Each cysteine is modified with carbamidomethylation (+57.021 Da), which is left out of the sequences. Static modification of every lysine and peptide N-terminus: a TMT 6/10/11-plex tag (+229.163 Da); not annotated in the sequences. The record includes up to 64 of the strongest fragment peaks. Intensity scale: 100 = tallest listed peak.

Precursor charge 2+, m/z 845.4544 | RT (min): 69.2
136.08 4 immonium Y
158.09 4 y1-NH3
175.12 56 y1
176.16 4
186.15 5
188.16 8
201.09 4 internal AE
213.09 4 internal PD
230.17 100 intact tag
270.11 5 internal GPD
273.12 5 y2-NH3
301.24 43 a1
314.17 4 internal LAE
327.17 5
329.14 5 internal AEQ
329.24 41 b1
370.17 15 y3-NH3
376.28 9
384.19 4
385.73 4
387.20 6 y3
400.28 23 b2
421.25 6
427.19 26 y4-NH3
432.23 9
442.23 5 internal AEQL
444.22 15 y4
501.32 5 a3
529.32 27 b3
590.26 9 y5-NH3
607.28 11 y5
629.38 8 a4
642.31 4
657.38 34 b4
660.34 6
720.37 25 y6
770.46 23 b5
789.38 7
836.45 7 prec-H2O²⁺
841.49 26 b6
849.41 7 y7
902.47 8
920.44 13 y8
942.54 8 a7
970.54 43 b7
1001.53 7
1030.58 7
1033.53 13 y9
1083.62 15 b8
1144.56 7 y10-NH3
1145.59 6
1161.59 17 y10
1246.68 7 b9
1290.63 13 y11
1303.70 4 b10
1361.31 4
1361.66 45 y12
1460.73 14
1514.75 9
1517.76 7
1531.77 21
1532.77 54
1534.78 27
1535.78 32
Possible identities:
  VAEQLAEIYGPDR (99%)
Mods: only the fixed ones
Precursor error: +0.4 ppm
Share of listed intensity explained: 74%
Backbone bonds with an ion: 11 of 12
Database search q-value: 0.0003
Organism: Mus musculus
Termini: one end was not made by the enzyme
Residues the ladder does not order: P11-D12

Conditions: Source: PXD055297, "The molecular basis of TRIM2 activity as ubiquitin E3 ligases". Species in the dataset: Homo sapiens and Mus musculus. Sample conditions: method: TMT isobaric labelling, high pH reversed-phase fractionation, nanoLC-MS/MS DDA; fraction: fraction 10. Protein digestion was performed with trypsin. The fragmentation method was HCD.